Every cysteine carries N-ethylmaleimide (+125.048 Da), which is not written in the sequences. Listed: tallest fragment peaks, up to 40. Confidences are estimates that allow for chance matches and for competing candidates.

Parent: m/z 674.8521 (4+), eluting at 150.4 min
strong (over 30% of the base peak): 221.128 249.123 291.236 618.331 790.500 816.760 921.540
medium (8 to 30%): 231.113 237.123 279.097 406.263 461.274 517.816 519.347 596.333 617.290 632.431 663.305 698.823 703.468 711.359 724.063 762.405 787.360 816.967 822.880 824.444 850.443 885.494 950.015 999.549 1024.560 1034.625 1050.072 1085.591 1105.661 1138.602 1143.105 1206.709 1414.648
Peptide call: FTYDATVEHPSELTALMSALIDK[+8.0142]K[+8.0142] 99%
Formula: C108[13C]12H190N24[15N]4O39S
Precursor error: +1.6 ppm
Share of listed intensity explained: 82%
Measured neutral mass: 2695.379 Da
Peak labels: {"y2+": 291.24, "y3+": 406.26, "y4+": 519.35, "y5+": 632.43, "y6+": 703.47, "y7+": 790.50, "y8+": 921.54, "y8++": 461.27, "y9+": 1034.63, "y9++": 517.82, "y10+": 1105.66, "y11+": 1206.71, "y15++": 816.97, "y16++": 885.49, "y17++": 950.02, "y18++": 999.55, "y19++": 1050.07, "y20++": 1085.59, "y20+++": 724.06, "y21++": 1143.11, "y21+++": 762.41, "y22+++": 816.76, "y23+++": 850.44, "b2+": 249.12, "b2-H2O+": 231.11, "b14-H2O++": 787.36, "b15-H2O++": 822.88, "a2+": 221.13, "int. YD": 279.10}

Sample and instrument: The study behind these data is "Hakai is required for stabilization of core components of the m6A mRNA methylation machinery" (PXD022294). The sample was obtained from Drosophila melanogaster. Recorded for this sample: strain: S2R+; material: cells; silac mix: Hakai knockdown (heavy) vs lacZ control knockdown (light), forward. The proteins had been digested by trypsin. Fragmentation: HCD; instrument: Q Exactive Plus.